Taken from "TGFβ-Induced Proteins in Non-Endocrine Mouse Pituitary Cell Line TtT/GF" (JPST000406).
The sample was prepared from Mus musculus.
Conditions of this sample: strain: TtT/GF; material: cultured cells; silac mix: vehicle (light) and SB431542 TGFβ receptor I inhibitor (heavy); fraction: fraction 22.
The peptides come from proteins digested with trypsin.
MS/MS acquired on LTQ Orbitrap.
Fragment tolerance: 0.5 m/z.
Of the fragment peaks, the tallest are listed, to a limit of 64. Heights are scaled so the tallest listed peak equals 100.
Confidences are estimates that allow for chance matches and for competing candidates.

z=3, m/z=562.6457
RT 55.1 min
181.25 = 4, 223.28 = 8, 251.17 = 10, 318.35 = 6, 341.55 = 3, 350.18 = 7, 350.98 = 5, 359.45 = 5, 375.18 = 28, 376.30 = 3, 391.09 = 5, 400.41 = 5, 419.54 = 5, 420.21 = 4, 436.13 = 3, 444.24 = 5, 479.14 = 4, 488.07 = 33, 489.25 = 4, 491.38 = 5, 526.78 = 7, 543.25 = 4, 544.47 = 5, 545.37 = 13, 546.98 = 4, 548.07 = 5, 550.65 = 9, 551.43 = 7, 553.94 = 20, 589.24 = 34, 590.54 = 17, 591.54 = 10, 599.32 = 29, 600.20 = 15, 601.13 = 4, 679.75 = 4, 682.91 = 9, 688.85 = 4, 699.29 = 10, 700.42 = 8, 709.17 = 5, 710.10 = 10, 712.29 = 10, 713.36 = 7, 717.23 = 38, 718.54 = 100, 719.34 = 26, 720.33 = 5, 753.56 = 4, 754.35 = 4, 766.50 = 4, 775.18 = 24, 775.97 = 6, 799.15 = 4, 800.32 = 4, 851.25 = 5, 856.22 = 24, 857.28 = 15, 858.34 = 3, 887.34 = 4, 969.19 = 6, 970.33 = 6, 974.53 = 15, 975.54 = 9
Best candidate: HIANYISGIQTIGHR(+6.02)
Estimated probability: 99%
PTMs: a heavy SILAC label on R15
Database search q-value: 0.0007
Protein: Splicing factor 3B subunit 3 (Sf3b3, Q921M3)
Residues: 985-999
Protein's organism: Mus musculus
Observed mass: 1684.915 Da
Annotated peaks: 181.25 y1, 251.17 b2, 375.18 y3, 376.30 y3 M+1, 436.13 b4, 444.24 y8(2+), 488.07 y4 or y9(2+), 544.47 y10(2+), 589.24 y5, 599.32 b5, 600.20 b5 M+1, 682.91 y12(2+), 699.29 y6-H2O, 712.29 b6, 717.23 y6, 718.54 y13(2+), 753.56 b14(2+), 775.18 y14(2+), 856.22 b8, 857.28 b8 M+1, 887.34 y8, 974.53 y9, 975.54 y9 M+1